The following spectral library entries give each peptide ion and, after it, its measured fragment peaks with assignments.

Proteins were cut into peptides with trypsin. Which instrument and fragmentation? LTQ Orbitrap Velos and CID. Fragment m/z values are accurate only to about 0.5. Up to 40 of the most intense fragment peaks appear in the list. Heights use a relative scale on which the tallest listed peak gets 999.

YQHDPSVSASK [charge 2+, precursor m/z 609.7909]
221.12 62
250.92 25
253.06 87
266.95 174
275.05 54 b2-17
281.04 87
292.12 102 b2
355.07 999
371.15 33
392.22 48 y4
411.19 37 b3-18
415.13 42
429.21 98 b3
430.25 24 b3 13C
464.38 923 y9^2+
509.09 37
519.54 93 y10-18^2+
520.42 26
528.45 42
533.57 31
544.21 254 b4
545.22 48 b4 13C
551.15 22
552.01 29
577.13 34
578.34 22
591.48 45
592.52 600
593.45 28
600.99 166 precursor-18^2+
601.78 22
675.41 597 y7
676.41 142 y7 13C
790.45 275 y8
791.47 70 y8 13C
827.47 35 b7
909.56 23 y9-18
927.50 605 y9
928.53 227 y9 13C
1072.59 23 b10
Posterior probability: 99%

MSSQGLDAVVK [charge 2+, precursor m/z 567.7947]
219.04 90 b2
246.24 102 y2
288.09 77 b3-18
319.15 89
376.20 193
416.30 146 y4
425.12 218
425.88 123
426.84 94
434.25 111 b4
441.06 89
449.86 999 y9-18^2+
454.31 92
458.87 297 y9^2+
472.31 90
493.45 78 y10-18^2+
502.43 228 y10^2+
531.37 212 y5
535.11 88
541.48 140
543.72 75
549.63 439
550.40 284
558.12 653
558.94 568
644.44 187 y6
661.40 223
662.43 214
701.47 798 y7
702.46 190 y7 13C
739.53 78
829.61 159 y8
849.46 139
850.48 94
889.51 93 b9
916.56 564 y9
917.56 136 y9 13C
988.55 111 b10
1003.61 298 y10
1004.59 75 y10 13C
Posterior probability: 99%

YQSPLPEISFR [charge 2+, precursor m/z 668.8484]
275.10 98 b2-17
280.16 53
288.27 58
292.13 289 b2
293.15 36
361.12 43 b3-18
362.24 42
379.14 128 b3
409.22 76 y3
479.97 47 y8^2+
500.32 40
514.43 464 y9-18^2+
522.23 44 y4
523.41 252 y9^2+
539.09 36
557.39 37
571.40 48 b5-18
589.34 118 b5
647.58 39
650.71 149
651.53 331 y5
659.71 470 precursor-18^2+
660.41 144
744.49 202
745.52 87
748.46 386 y6
749.45 110 y6 13C
831.45 124
861.50 37 y7
928.59 47 b8
932.51 50
958.57 795 y8
959.56 291 y8 13C
1027.57 149 y9-18
1028.61 66
1045.61 999 y9
1046.61 335 y9 13C
1049.57 64
1076.55 173
1077.56 62
Posterior probability: 99%